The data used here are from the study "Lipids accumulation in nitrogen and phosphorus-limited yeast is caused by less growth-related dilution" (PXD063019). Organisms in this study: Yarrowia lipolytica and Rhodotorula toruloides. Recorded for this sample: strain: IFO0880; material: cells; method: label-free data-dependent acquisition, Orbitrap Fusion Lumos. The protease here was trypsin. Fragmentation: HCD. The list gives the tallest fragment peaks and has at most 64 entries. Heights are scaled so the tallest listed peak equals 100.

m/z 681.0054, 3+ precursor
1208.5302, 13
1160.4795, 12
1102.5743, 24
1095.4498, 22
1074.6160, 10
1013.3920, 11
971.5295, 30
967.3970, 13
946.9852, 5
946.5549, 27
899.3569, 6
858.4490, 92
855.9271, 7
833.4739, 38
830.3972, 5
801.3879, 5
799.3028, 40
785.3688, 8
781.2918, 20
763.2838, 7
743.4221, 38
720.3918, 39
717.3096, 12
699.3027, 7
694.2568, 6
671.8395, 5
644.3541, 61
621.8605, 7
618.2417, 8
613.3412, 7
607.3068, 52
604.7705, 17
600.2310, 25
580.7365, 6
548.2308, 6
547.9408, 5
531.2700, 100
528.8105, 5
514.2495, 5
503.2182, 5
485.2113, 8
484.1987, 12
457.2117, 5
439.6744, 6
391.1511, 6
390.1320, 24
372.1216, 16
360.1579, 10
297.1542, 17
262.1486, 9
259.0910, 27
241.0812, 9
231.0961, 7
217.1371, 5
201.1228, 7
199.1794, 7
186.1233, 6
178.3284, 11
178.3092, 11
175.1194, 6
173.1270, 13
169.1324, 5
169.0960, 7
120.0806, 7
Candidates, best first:
1. HC[Nethylmaleimide]ASSTSPAQLILPESFK 90%
Elemental formula: C90H141N23O29S
Calculated mass: 2039.9986 Da
Intensity explained: 35%
Bonds covered: 6 of 17
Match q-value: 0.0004
Observed mass: 2039.994 Da
Stretches of unproven order: H1-S7, P8-A9, P14-K18
Peak identities:
| m/z | ion |
|---|---|
| 607.3068 | y5 |
| 720.3918 | y6 |
| 833.4739 | y7 |
| 946.5549 | y8 |
| 1074.6160 | y9 |
| 621.8605 | y11(2+) |
| 799.3028 | b7 |
| 967.3970 | b9 |
| 484.1987 | b9(2+) |
| 1095.4498 | b10 |
| 548.2308 | b10(2+) |
| 1208.5302 | b11 |
| 604.7705 | b11(2+) |
| 528.8105 | y9-H2O(2+) |
| 613.3412 | y11-NH3(2+) |
| 694.2568 | b6-H2O |
| 781.2918 | b7-H2O |
| 391.1511 | b7-H2O(2+) |
| 439.6744 | b8-H2O(2+) |
| 297.1542 | internal PAQ |
| 120.0806 | F immonium |